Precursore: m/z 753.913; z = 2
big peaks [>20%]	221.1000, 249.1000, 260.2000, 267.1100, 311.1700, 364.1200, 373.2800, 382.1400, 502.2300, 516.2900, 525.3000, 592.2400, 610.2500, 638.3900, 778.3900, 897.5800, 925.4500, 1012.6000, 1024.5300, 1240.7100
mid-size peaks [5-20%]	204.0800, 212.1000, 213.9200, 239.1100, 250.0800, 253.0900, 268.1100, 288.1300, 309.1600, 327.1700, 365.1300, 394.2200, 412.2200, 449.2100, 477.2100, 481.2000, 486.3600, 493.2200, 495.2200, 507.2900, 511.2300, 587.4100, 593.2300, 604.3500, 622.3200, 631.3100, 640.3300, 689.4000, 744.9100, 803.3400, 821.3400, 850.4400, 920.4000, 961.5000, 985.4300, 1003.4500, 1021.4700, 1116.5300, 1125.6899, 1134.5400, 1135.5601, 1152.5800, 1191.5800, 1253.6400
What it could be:
1. EHDLDPNVTIILK	very strong, 99%
PTMs: none
Formula: C67H111N17O22
Theoretical neutral mass: 1505.8090 Da
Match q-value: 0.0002
Neutral mass: 1505.811 Da
Cleavage: one end was not made by the enzyme
Residues the ladder does not order: P6-N7, L12-K13
Identified fragments:
239.1100 → a2
249.1000 → b2-H2O
260.2000 → y2
267.1100 → b2
311.1700 → PNV internal
364.1200 → b3-H2O
373.2800 → y3
382.1400 → b3
412.2200 → PNVT internal
477.2100 → b4-H2O
481.2000 → HDLD internal
486.3600 → y4
495.2200 → b4
502.2300 → b9-H2O++
511.2300 → b9++
525.3000 → PNVTI internal
587.4100 → y5
592.2400 → b5-H2O
610.2500 → b5
638.3900 → PNVTII internal
689.4000 → y12++
744.9100 → parent-H2O++
803.3400 → b7-H2O
821.3400 → b7
897.5800 → y8
920.4000 → b8
1003.4500 → b9-H2O
1012.6000 → y9
1021.4700 → b9
1116.5300 → b10-H2O
1125.6899 → y10
1134.5400 → b10
1240.7100 → y11

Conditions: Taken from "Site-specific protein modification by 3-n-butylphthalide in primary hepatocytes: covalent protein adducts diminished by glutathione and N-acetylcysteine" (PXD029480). Source organism: Rattus norvegicus. The peptides result from digestion with trypsin. MS instrument: Q Exactive HF-X.